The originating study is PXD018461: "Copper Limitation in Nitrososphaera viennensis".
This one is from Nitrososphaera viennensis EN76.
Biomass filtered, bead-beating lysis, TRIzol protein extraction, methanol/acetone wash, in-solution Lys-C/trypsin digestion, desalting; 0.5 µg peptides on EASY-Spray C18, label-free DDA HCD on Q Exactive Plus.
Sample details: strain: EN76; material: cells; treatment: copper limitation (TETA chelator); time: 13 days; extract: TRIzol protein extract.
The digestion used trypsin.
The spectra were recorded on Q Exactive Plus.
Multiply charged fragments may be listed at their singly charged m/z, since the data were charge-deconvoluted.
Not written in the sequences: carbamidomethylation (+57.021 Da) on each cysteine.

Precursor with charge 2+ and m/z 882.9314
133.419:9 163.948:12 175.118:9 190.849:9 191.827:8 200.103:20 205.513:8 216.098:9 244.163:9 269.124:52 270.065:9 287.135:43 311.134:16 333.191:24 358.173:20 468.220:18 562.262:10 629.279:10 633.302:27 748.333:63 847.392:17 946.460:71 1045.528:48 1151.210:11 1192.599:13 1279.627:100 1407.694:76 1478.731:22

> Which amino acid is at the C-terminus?
Lysine [K].

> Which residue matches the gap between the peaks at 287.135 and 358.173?
Gap: 71.038 | Match: alanine (A) | Residue mass: 71.037

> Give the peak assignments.
333.191 is y2; 562.262 is y4; 633.302 is y5; 748.333 is y6; 847.392 is y7; 946.460 is y8; 1045.528 is y9; 1192.599 is y10; 1279.627 is y11; 1407.694 is y13; 1478.731 is y14; 287.135 is b3; 358.173 is b4; 269.124 is b3-H2O; 468.220 is b6-H2O; 200.103 is int QA; 216.098 is int SQ

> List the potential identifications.
ASQAGASFVVVDANDWK (firm, 99%)

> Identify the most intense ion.
The m/z 1279.627 peak is y11, meaning the last 11 residues (SFVVVDANDWK), charge 1+.